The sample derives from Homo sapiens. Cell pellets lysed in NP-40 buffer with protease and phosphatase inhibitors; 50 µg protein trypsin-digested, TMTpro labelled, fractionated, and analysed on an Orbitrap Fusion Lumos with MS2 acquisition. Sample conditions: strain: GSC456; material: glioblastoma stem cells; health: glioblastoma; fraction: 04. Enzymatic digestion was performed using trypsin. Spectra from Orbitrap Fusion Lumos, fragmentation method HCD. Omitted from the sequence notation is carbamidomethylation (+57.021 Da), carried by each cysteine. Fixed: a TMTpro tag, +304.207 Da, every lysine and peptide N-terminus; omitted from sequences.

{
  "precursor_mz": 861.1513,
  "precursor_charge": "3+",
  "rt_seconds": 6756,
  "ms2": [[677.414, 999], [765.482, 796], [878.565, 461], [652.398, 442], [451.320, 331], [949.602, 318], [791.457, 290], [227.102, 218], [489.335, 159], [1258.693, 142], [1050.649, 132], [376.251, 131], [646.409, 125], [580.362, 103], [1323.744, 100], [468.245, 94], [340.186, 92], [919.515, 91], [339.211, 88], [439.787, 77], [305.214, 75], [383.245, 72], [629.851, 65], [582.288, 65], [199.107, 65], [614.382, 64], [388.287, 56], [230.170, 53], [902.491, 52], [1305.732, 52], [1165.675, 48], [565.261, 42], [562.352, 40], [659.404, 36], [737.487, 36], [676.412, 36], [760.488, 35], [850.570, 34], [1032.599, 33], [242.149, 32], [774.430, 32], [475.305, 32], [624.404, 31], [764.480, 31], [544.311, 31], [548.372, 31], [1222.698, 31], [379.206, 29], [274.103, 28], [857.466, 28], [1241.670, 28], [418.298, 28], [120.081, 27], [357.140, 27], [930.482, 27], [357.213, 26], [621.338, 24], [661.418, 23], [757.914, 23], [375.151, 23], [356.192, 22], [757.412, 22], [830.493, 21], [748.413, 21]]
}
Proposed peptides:
* ALYLIATN[Deamidated]GTPELQNPEK | 99%
Theoretical neutral mass: 2580.4296 Da
Matched intensity: 86%
Bond coverage: 16 of 17
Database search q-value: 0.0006
What each peak is: 677.414 (y(3)+) | 765.482 (b(4)+) | 878.565 (b(5)+) | 652.398 (b(3)+) | 451.320 (y(1)+) | 949.602 (b(6)+) | 791.457 (y(4)+) | 227.102 (internal PE) | 489.335 (b(2)+) | 1258.693 (y(8)+) | 1050.649 (b(7)+) | 376.251 (b(1)+) | 580.362 (y(2)+) | 1323.744 (b(10)+) | 468.245 (internal PELQ) | 340.186 (internal PEL) | 919.515 (y(5)+) | 339.211 (y(3)++) | 305.214 (cleaved tag) | 629.851 (y(8)++) | 582.288 (internal PELQN) | 199.107 (internal TP) | 902.491 (y(5)-NH3+) | 1305.732 (b(10)-H2O+) | 1165.675 (b(8)+) | 562.352 (y(2)-H2O+) | 659.404 (y(3)-H2O+) | 737.487 (a(4)+) | 850.570 (a(5)+) | 1032.599 (y(6)+) | 242.149 (internal LQ) | 774.430 (y(4)-NH3+) | 624.404 (a(3)+) | 1222.698 (b(9)+) | 274.103 (internal TN[Deamidated]G) | 1241.670 (y(8)-NH3+) | 621.338 (y(8)-NH3++) | 375.151 (internal TN[Deamidated]GT) | 356.192 (internal LQN)